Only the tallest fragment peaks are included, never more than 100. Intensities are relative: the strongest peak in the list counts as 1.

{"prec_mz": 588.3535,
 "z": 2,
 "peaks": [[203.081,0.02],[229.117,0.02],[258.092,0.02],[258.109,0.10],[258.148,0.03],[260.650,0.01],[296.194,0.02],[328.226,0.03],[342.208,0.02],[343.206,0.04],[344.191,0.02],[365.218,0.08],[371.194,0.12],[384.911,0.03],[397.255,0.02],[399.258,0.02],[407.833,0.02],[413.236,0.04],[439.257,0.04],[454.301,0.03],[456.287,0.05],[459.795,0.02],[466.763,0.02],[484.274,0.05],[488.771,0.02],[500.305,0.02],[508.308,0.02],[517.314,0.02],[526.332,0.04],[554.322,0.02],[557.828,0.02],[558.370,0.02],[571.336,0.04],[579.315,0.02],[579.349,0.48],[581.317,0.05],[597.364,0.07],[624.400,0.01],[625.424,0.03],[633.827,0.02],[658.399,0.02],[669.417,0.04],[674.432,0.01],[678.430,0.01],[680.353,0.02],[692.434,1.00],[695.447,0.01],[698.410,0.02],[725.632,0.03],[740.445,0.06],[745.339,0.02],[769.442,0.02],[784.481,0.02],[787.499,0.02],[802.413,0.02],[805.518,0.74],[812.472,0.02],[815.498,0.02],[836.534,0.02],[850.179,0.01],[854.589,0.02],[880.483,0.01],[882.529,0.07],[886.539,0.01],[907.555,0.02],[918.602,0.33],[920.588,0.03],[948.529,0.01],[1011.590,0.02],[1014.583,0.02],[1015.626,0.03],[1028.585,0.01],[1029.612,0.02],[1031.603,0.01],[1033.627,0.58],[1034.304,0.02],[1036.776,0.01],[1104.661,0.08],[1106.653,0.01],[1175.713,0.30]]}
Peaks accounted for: y_5 at 692.434, y_6 at 805.518, y_8 at 1033.627, y_4 at 579.349, y_7 at 918.602, b_4 at 371.194, b_3 at 258.109, y_9 at 1104.661, y_3 at 365.218, b_6 at 597.364, b_8 at 882.529, b_5 at 484.274, internal-ADLL at 413.236, y_8-H2O at 1015.626, internal-LK(+86.04) at 328.226, b_9-H2O at 1011.590, internal-LK(+86.04)A at 399.258, y_8++ at 517.314, internal-DL at 229.117, y_8-H2O++ at 508.308
Top hit: AADLLLK(+86.04)AFK
Match probability: 0.90
Modifications: hydroxyisobutyrylation on K7
Calculated monoisotopic mass: 1174.6962 Da
Cleavages seen: 8 of 9
Protein: Methylmalonic aciduria type A homolog, mitochondrial (Mmaa, Q8C7H1)
Protein's organism: Mus musculus
Neutral mass: 1174.692 Da
Stretches of unproven order: F9-K10

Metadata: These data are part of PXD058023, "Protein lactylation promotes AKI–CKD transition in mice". Species: Mus musculus. Sample details: material: kidney. Digestion enzyme: trypsin. Spectra were acquired on timsTOF Pro. Processing: isotope clusters collapsed and converted to charge 1; other peaks left as measured.